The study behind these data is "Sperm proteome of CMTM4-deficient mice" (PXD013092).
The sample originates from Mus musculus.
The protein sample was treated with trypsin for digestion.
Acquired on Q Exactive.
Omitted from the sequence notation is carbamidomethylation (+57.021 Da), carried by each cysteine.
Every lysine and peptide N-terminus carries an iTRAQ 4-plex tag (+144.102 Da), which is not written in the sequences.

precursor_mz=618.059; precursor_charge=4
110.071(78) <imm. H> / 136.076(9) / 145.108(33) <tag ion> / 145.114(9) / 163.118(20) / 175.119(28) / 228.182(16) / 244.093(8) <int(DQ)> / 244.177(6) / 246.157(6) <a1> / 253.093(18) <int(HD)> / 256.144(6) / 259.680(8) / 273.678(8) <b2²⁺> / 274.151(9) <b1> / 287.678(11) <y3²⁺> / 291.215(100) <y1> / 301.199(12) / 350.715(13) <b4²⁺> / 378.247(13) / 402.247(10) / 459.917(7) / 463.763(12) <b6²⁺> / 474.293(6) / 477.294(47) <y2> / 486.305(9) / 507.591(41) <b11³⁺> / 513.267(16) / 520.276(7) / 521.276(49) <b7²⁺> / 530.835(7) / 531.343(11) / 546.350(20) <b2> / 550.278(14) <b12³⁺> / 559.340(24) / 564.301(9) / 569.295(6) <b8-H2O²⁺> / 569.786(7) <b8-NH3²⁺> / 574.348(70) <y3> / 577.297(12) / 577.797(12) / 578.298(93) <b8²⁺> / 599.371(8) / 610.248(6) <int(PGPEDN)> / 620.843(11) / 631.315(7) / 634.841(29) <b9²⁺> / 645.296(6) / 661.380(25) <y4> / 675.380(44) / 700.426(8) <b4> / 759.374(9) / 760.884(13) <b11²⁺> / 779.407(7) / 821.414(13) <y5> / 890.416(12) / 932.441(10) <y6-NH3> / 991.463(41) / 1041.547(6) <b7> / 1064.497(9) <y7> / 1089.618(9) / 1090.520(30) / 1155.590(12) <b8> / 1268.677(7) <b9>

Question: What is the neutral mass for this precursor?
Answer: Multiplying (m/z − 1.00728) by 4 gives a neutral mass of 2468.207 Da.

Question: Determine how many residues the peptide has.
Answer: Residue count: 17.

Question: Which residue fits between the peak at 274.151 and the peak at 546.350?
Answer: A difference of 272.199 is observed; it matches lysine (K) with an iTRAQ 4-plex tag, residue mass 272.197.

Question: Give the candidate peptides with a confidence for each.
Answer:
* EKPGPEDNLHDQCSPWK (confident)

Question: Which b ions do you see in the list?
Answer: b1, b2, b4, b6, b7, b8, b9, b11 and b12.

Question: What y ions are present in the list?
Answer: y1, y2, y3, y4, y5 and y7.

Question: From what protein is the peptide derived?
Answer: Folate receptor alpha (Folr1, P35846), residues 43 to 59.